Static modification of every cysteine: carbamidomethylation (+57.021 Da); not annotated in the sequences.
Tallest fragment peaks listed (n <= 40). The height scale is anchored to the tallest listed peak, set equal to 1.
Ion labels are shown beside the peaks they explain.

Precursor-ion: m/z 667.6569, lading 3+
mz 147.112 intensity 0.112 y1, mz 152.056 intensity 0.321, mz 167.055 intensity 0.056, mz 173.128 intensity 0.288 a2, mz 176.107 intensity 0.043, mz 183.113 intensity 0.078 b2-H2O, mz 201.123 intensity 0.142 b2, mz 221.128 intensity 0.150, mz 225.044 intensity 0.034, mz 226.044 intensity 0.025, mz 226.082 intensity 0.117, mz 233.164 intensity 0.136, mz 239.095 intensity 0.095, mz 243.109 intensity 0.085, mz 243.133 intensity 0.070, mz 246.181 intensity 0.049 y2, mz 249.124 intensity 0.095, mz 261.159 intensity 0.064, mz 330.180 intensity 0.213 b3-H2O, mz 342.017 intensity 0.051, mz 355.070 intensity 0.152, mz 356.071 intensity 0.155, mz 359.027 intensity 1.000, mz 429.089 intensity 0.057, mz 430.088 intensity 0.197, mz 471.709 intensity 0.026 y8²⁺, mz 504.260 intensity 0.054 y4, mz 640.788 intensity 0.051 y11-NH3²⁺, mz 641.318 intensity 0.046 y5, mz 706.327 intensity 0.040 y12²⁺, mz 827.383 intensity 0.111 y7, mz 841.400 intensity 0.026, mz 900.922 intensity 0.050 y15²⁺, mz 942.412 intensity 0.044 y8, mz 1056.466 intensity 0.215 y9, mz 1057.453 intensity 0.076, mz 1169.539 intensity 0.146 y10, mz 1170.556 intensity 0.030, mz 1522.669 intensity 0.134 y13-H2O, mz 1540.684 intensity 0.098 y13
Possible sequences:
1. VTFLENQLNS[Formyl]DAHEEVK, 0.85
2. other, 0.15
Cleavages seen: 11 of 16; Residues the ladder does not order: V1-T2, F3-L4, N6-Q7, D11-A12

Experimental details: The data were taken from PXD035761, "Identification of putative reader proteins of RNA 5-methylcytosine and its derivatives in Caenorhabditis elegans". Organism of origin: Caenorhabditis elegans. Sample details: material: whole worm lysate, RNA bait pulldown; time: gravid adult; medium: NGM plates with E. coli HB101. Peptides were generated by digestion with trypsin. These spectra were measured on Q Exactive. Charge deconvolution was applied to those fragments whose charge was readable.